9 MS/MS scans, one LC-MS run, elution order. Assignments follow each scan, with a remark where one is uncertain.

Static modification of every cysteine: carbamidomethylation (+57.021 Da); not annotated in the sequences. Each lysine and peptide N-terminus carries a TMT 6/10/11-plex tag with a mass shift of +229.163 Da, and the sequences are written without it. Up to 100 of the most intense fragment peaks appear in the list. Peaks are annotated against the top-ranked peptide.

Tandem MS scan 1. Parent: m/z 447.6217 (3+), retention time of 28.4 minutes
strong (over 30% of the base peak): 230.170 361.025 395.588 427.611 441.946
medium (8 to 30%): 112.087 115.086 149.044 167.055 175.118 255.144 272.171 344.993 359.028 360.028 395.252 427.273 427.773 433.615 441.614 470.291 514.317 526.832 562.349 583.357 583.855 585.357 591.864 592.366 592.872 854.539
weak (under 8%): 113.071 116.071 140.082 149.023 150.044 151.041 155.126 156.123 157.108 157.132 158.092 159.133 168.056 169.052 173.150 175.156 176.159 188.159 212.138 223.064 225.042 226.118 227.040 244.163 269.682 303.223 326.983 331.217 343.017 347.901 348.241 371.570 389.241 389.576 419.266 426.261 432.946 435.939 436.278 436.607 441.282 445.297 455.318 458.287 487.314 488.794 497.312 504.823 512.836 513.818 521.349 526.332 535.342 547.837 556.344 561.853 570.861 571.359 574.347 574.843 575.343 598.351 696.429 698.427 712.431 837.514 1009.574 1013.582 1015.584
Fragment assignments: 441.946 is precursor-NH3+++, 230.170 is cleaved tag, 441.614 is precursor-H2O+++, 112.087 is Imm-R-NH3, 427.773 is y5++, 175.118 is y1, 526.832 is b5-NH3++, 470.291 is b2-NH3, 255.144 is y2-NH3, 272.171 is y2, 854.539 is y5, 157.108 is y1-H2O, 244.163 is b2++, 712.431 is b4, 158.092 is y1-NH3, 331.217 is b1, 497.312 is y6-NH3++, 535.342 is b5++, 487.314 is b2, 303.223 is a1, 837.514 is y5-NH3
Call: TRPQKPR
Probability correct: 55%

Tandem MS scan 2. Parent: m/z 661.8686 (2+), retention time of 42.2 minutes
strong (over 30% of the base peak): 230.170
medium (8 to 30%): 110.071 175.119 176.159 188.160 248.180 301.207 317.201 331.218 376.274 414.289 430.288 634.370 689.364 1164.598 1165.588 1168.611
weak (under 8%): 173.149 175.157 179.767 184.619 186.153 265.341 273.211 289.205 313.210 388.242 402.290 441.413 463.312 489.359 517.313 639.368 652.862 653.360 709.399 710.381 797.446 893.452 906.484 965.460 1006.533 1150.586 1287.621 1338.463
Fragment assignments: 230.170 is cleaved tag, 317.201 is b1, 634.370 is y4, 376.274 is y1, 689.364 is b5, 430.288 is b2, 289.205 is a1, 893.452 is y7, 653.360 is precursor-NH3++, 1006.533 is y8, 652.862 is precursor-H2O++, 517.313 is b3, 402.290 is a2
Call: SLSGDGNSK
Probability correct: 99%
Modifications: only the fixed ones
Explained intensity: 50%
Cleavages seen: 5 of 8
Termini: one end was not made by the enzyme

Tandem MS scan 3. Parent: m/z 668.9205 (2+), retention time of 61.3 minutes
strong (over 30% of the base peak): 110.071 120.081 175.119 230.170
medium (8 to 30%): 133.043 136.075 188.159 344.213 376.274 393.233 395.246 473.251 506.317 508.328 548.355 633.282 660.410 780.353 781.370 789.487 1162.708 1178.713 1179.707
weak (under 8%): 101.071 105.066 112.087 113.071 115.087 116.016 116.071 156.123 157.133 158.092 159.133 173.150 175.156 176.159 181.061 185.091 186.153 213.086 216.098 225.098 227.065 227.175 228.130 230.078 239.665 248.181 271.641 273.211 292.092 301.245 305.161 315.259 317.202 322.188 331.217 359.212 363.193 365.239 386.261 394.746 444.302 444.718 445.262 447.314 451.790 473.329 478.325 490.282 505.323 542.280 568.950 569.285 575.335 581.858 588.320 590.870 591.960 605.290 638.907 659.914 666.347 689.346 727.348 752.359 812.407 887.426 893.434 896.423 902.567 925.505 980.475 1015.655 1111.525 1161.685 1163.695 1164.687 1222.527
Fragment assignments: 230.170 is cleaved tag, 120.081 is Imm-F, 175.119 is y1, 548.355 is y4, 789.487 is b3, 660.410 is precursor-NH3++, 508.328 is b5++, 1162.708 is b6, 158.092 is y1-NH3, 451.790 is b4++, 112.087 is Imm-R-NH3, 305.161 is y2-NH3, 1015.655 is b5, 659.914 is precursor-H2O++, 581.858 is b6++, 322.188 is y2, 317.202 is b1, 902.567 is b4
Call: SKDLLFR
Probability correct: 85%
Modifications: only the fixed ones
Explained intensity: 38%
Cleavages seen: 5 of 6
Termini: one end was not made by the enzyme

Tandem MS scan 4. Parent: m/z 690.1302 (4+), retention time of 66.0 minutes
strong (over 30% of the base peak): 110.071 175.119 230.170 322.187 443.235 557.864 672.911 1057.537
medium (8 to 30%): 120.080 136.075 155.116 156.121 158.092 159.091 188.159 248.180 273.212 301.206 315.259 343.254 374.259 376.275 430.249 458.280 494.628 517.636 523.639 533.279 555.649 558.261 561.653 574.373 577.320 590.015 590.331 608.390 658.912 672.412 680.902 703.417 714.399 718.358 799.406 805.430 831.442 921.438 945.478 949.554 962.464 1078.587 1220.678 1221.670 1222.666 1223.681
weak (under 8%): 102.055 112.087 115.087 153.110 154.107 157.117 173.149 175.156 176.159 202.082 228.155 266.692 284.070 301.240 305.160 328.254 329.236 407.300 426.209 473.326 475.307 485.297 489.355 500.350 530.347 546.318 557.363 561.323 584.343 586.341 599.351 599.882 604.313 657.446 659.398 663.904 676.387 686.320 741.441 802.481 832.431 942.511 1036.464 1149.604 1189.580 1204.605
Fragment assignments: 230.170 is cleaved tag, 110.071 is Imm-H, 443.235 is y4, 672.911 is b8++, 557.864 is b6++, 175.119 is y1, 561.653 is b11+++, 136.075 is Imm-Y, 494.628 is b9+++, 608.390 is b7++, 962.464 is y8, 523.639 is b10+++, 158.092 is y1-NH3, 558.261 is y5, 799.406 is y7, 407.300 is b3++, 686.320 is y6, 599.351 is b12+++, 1149.604 is b16-NH3++, 741.441 is b9++, 102.055 is Imm-E, 112.087 is Imm-R-NH3, 663.904 is b8-H2O++, 599.882 is b7-NH3++, 500.350 is b5++, 426.209 is y4-NH3, 1189.580 is y10
Call: KLISVDTEHSNIYLQN(deam)GPNR
Probability correct: 99%
Modifications: deamidation on N16
Explained intensity: 39%
Cleavages seen: 14 of 19

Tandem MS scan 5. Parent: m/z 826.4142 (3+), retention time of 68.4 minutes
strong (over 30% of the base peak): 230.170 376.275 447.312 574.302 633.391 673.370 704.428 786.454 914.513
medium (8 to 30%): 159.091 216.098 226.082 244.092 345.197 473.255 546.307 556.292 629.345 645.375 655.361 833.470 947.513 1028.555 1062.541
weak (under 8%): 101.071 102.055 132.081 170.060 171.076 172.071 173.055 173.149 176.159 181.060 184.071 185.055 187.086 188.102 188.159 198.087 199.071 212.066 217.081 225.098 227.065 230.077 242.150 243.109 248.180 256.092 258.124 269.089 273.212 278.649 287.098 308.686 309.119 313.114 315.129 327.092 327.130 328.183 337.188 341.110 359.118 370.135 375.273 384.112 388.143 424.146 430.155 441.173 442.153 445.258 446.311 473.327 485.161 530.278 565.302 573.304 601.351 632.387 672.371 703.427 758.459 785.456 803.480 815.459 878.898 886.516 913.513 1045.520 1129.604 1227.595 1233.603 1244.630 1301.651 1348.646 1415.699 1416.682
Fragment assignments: 447.312 is y2, 673.370 is b4, 633.391 is y3, 376.275 is y1, 786.454 is b5, 574.302 is b3, 704.428 is y4, 230.170 is cleaved tag, 914.513 is b6, 645.375 is a4, 833.470 is y5, 159.091 is Imm-W, 473.255 is b2, 345.197 is b1, 1028.555 is b7, 947.513 is y6, 556.292 is b3-H2O, 655.361 is b4-H2O, 546.307 is a3, 244.092 is internal NE, 216.098 is internal NT, 226.082 is internal NE-H2O, 1062.541 is y7, 230.077 is internal NN(deam), 242.150 is internal IQ, 101.071 is Imm-Q, 1244.630 is b9, 758.459 is a5, 815.459 is y5-H2O, 243.109 is internal QN, 198.087 is internal NT-H2O, 359.118 is internal N(deam)NE, 217.081 is internal TD, 886.516 is a6, 445.258 is a2, 308.686 is y3-NH3++, 1129.604 is b8, 199.071 is internal TD-H2O, 315.129 is internal NEA, 1415.699 is b11, 1233.603 is y9, 1227.595 is b9-NH3, 258.124 is internal AW, 341.110 is internal N(deam)NE-H2O, 102.055 is Imm-E, 188.102 is internal NT-CO, 1301.651 is b10, 287.098 is internal DGN, 430.155 is internal N(deam)NEA, 173.055 is internal DG, 172.071 is internal GN, 388.143 is internal NTDG, 1045.520 is y7-NH3
Call: DQTVIQNTDGNN(deam)NEAWAK
Probability correct: 95%
Modifications: deamidation on N12
Explained intensity: 85%
Cleavages seen: 17 of 17

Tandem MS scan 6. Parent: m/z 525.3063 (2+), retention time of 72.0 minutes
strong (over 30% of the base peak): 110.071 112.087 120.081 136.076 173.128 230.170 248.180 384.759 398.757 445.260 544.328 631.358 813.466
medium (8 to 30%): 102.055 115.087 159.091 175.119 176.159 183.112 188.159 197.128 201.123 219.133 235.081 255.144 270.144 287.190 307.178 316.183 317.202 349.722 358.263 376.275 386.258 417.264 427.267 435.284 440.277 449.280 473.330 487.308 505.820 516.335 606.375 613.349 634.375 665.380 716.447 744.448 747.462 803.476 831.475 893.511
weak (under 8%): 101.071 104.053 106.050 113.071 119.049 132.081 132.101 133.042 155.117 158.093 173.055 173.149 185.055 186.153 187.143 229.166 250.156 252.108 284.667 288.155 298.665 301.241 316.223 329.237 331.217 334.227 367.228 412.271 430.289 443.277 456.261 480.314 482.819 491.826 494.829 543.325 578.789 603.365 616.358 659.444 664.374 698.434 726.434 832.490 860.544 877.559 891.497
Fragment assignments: 230.170 is cleaved tag, 445.260 is b2, 544.328 is b3, 631.358 is b4, 813.466 is b6-H2O, 613.349 is b4-H2O, 201.123 is y2-H2O, 831.475 is b6, 516.335 is a3, 744.448 is b5, 716.447 is a5, 317.202 is b1, 417.264 is a2, 219.133 is y2, 803.476 is a6, 288.155 is y3-H2O, 101.071 is Imm-Q, 106.050 is y1, 726.434 is b5-H2O, 603.365 is a4
Call: SQVSLSLS
Probability correct: 99%
Modifications: only the fixed ones
Explained intensity: 34%
Cleavages seen: 7 of 7
Termini: one end was not made by the enzyme

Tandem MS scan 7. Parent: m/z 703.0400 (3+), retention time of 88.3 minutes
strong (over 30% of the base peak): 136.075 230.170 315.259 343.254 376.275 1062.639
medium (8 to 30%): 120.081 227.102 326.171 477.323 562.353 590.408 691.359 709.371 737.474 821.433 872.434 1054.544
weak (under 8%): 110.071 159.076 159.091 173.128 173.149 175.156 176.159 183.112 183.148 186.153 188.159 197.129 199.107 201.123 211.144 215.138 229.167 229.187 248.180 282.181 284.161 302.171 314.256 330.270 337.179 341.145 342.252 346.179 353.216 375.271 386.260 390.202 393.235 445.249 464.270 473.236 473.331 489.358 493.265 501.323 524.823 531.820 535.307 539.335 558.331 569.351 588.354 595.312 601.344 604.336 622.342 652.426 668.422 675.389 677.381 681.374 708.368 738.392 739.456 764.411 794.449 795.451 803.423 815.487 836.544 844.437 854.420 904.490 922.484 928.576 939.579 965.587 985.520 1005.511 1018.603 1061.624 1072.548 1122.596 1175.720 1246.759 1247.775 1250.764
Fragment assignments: 230.170 is cleaved tag, 136.075 is Imm-Y, 376.275 is y1, 562.353 is y2, 709.371 is b5, 872.434 is b6, 821.433 is y5, 691.359 is b5-H2O, 1054.544 is b8-H2O, 922.484 is y6, 535.307 is b3, 159.091 is Imm-W, 622.342 is b4, 985.520 is b7, 677.381 is y3, 464.270 is b2, 764.411 is y4, 854.420 is b6-H2O, 844.437 is a6, 1072.548 is b8, 393.235 is b1, 1122.596 is y8, 803.423 is y5-H2O, 302.171 is internal SLT, 681.374 is a5, 284.161 is internal SLT-H2O
Call: YAASSYLSLTGSDWK
Probability correct: 75%

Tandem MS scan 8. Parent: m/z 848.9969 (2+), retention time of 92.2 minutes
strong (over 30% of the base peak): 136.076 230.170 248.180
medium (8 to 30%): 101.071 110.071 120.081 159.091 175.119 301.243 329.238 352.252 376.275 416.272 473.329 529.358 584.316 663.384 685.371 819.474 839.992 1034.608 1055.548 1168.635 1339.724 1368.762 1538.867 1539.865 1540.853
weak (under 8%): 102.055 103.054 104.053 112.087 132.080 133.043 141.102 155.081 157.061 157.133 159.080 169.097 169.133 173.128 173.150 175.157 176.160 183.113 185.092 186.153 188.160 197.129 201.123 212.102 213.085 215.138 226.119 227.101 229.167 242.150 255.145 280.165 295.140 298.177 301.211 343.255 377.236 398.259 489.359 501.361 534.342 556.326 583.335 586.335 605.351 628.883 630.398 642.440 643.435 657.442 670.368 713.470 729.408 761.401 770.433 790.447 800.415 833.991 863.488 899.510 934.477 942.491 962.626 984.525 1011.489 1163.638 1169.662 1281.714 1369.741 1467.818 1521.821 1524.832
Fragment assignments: 230.170 is cleaved tag, 376.275 is y1, 329.238 is b1, 1034.608 is b8, 1368.762 is y11, 416.272 is b2, 301.243 is a1, 1055.548 is y8, 1168.635 is y9, 529.358 is b3, 663.384 is y4, 839.992 is precursor-H2O++, 642.440 is b4, 984.525 is y7, 398.259 is b2-H2O, 534.342 is y3, 102.055 is Imm-E, 1281.714 is y10, 713.470 is b5, 501.361 is a3, 1163.638 is b9
Call: VSILAAIDEASK and a sodium ion in place of a proton (+21.982 Da), position not fixed by the fragments
Probability correct: 90%

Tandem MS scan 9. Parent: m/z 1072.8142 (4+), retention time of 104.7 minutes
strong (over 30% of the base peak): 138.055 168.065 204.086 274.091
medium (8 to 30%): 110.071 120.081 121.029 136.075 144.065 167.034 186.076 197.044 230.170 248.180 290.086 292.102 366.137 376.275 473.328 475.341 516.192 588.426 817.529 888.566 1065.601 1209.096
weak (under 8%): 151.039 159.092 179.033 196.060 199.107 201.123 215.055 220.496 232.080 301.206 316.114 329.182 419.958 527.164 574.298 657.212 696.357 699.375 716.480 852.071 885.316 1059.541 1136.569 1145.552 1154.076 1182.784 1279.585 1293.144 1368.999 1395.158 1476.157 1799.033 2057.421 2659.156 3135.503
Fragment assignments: 376.275 is y1, 475.341 is y2, 230.170 is cleaved tag, 1209.096 is b20++, 110.071 is Imm-H, 588.426 is y3, 136.075 is Imm-Y, 888.566 is y6, 817.529 is y5, 1293.144 is b22++, 301.206 is b1, 716.480 is y4
Call: APSVDVEMTSYCLLAHLTAQPAPSSEDLSVATQIVK as its M+1 isotope
Probability correct: 90%
Modifications: only the fixed ones
Explained intensity: 20%
Cleavages seen: 9 of 35

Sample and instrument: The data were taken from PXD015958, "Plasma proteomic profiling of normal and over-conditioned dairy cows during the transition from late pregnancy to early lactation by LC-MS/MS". The origin of the sample is Bos taurus. The study asks how the plasma proteome of dairy cows changes during the transition from late pregnancy to early lactation, and whether it differs between over-conditioned (high body condition score) and normal cows. Plasma from 5 cows per group at days -49, +7 and +21 relative to calving was measured by TMT 10plex quantitative proteomics, with a pooled internal standard in each plex. The proteins underwent trypsin digestion. The spectra were recorded on Q Exactive Plus.